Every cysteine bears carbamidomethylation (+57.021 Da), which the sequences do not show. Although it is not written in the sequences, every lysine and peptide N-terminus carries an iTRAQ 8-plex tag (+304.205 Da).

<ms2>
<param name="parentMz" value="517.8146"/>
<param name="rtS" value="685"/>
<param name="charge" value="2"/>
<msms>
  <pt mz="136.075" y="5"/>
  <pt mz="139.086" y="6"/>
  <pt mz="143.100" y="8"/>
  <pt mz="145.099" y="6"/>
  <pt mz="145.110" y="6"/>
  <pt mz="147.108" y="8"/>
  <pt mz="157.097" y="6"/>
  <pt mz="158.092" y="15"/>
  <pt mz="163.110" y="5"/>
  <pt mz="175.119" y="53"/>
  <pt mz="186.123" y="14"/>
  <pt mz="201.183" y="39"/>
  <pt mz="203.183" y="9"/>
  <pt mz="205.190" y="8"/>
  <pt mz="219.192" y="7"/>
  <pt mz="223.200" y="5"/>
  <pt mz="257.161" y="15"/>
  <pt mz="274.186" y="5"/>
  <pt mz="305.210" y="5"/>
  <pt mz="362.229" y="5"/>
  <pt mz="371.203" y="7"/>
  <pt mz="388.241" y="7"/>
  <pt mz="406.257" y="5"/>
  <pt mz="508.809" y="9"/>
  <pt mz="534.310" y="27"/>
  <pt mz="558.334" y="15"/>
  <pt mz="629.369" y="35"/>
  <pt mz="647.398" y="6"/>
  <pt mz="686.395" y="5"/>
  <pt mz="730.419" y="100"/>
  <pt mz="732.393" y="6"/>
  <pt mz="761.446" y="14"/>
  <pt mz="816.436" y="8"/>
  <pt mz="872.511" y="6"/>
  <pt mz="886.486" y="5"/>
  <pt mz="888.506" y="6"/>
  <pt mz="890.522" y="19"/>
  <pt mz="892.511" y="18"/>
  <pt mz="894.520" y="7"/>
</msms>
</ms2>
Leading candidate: TAGINVR
Estimated confidence: near certain
Chemical formula: C37[13C]7H79N14[15N]O13
Monoisotopic mass: 1033.6187 Da
Mass error: -3.9 ppm
Intensity explained: 40%
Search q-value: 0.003
Stretches of unproven order: none
Fragment matches: 158.092 y1-NH3, 175.119 y1, 257.161 y2-NH3, 274.186 y2, 305.210 whole tag, 371.203 y3-NH3, 406.257 b1, 508.809 prec-H2O++, 534.310 b3, 558.334 y5, 629.369 y6, 647.398 b4, 761.446 b5

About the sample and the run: Proteolytic enzyme: trypsin. Spectrometer: Q Exactive.